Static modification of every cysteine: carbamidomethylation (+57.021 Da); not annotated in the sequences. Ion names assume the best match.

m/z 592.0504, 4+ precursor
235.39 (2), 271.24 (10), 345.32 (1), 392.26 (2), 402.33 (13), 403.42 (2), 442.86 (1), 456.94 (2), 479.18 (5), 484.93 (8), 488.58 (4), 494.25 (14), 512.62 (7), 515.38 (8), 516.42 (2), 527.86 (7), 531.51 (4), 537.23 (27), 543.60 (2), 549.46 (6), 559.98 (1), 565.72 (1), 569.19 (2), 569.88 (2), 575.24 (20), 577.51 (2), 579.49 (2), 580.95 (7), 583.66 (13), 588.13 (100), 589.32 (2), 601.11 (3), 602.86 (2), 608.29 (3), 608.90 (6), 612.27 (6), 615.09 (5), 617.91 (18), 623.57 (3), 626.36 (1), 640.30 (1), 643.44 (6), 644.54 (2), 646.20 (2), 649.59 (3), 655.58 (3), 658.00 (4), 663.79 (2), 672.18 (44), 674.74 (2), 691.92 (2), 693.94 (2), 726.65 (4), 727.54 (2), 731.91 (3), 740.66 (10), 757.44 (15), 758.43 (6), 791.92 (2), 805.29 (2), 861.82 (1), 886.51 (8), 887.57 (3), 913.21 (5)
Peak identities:
mz,ion
402.33,y4
515.38,y5
643.44,y6
757.44,y7
886.51,y8
913.21,y16(2+)
392.26,b6(2+)
672.18,b11(2+)
740.66,b12(2+)
494.25,b12(3+)
537.23,b13(3+)
575.24,b14(3+)
617.91,b15(3+)
271.24,y2-NH3 or b4(2+)
403.42,y4+i
516.42,y5+i
644.54,y6+i
758.43,y7+i
887.57,y8+i
Candidates, best first: {"LRRDLEEANMNHENQLGGLR": "99%"}
Modified residues: none
Formula: C96H161N35O33S
Calculated monoisotopic mass: 2364.1717 Da
Error: +0.3 ppm
Cleavages seen: 8 of 19
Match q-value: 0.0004
Protein match: Myosin-4 (unc-54, P02566)
Protein's organism: Caenorhabditis elegans
Neutral mass: 2364.172 Da

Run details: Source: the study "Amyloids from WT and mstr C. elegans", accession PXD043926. The biological source of the sample is Caenorhabditis elegans. Sample conditions: strain: N2; genotype: wild type; material: whole worms; time: young adult; extract: amyloid enrichment (water-recovered, NaCl-precipitated insoluble fraction). Protein digestion was performed with trypsin. The spectra come from Orbitrap Fusion Lumos, and fragmentation was by HCD. Fragments were measured at unit resolution, so match them within 0.5 m/z.